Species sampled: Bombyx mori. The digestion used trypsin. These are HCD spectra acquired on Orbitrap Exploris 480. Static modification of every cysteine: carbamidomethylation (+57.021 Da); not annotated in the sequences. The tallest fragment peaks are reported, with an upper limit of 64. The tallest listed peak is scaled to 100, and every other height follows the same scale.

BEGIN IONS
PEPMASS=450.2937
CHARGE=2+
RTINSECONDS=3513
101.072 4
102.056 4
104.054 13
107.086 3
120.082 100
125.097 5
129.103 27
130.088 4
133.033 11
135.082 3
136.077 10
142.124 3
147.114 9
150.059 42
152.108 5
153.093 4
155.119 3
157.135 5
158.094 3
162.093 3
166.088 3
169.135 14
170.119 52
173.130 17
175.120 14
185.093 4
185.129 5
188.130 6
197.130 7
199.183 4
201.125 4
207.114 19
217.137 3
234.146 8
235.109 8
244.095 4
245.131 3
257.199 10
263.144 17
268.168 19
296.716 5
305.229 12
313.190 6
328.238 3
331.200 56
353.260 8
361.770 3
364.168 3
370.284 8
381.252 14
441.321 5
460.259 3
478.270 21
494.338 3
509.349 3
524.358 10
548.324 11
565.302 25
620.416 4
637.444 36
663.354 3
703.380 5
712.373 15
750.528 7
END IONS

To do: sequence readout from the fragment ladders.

The precursor ion at m/z 450.2937 carries charge 2+, so its neutral mass is 898.573 Da.

b-ion ladder, read starting at the N-terminus, from a single proton (1.007):
b2 257.199: +256.192 = possibly K + K
b ion 524.358: +267.159 = an open gap
b ion 637.444: +113.086 = L/I
b ion 750.528: +113.084 = L/I
From the last b ion to the whole peptide (MH+ - H2O): 131.04 = M

These steps get as far as {256.192}{267.159}LLM, leaving the gaps open. Any L could be I.

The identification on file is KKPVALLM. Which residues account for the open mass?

256.192 = KK (calculated 256.190)
267.159 = PVA (calculated 267.158)
Calculated mass 898.567 Da; observed 898.573 Da.

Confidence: 95%
What each peak is:
mz,ion
150.059,y1
637.444,b6
263.144,y2
104.054,immonium M
524.358,b5
257.199,b2
750.528,b7
620.416,b6-NH3